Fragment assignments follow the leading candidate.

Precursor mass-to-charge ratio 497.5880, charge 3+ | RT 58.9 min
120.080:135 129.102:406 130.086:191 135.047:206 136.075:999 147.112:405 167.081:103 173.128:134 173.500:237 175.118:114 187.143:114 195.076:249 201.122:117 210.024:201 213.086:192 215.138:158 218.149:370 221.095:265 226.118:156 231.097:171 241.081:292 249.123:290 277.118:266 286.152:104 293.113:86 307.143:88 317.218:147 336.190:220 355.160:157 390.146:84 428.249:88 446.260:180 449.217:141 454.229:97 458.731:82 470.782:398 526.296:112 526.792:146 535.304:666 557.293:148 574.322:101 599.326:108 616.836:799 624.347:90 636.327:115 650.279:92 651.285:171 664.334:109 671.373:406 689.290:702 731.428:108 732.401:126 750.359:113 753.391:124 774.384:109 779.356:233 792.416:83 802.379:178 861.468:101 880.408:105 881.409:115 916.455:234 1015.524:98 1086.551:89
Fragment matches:
129.10 y(1)-H2O
130.09 y(1)-NH3
136.08 immonium Y
147.11 y(1)
201.12 y(2)-NH3
218.15 y(2)
226.12 int PQ
231.10 a(2)
241.08 b(2)-H2O
286.15 int ER
293.11 int EY
317.22 y(3)
336.19 y(6)^2+
355.16 int PQE
428.25 y(4)-H2O
446.26 y(4)
449.22 int YER
454.23 int PQEV
470.78 y(8)^2+
526.30 y(9)-H2O^2+
526.79 y(9)-NH3^2+
535.30 y(9)^2+
557.29 y(5)-NH3
574.32 y(5)
616.84 y(10)^2+
671.37 y(6)
689.29 b(5)-H2O
802.38 b(6)-H2O
Best match: EEYERLPQEVAK
Estimated probability: 0.99
Modifications: none
Formula: C65H103N17O23
Calculated mass: 1489.7413 Da
Precursor mass error: +0.6 ppm
Bond coverage: 9 of 11
From protein: Deoxynucleoside triphosphate triphosphohydrolase SAMHD1 (Samhd1, Q60710)
Species: Mus musculus
Measured neutral mass: 1489.742 Da

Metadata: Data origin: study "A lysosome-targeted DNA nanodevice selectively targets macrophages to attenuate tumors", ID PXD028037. Organism of origin: Mus musculus. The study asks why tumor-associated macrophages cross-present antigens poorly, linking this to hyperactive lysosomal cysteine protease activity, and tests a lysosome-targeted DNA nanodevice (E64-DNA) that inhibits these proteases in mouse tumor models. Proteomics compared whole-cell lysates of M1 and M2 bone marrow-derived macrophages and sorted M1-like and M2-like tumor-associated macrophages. Proteins were proteolysed with trypsin. Which instrument and fragmentation? Orbitrap Fusion Lumos and HCD.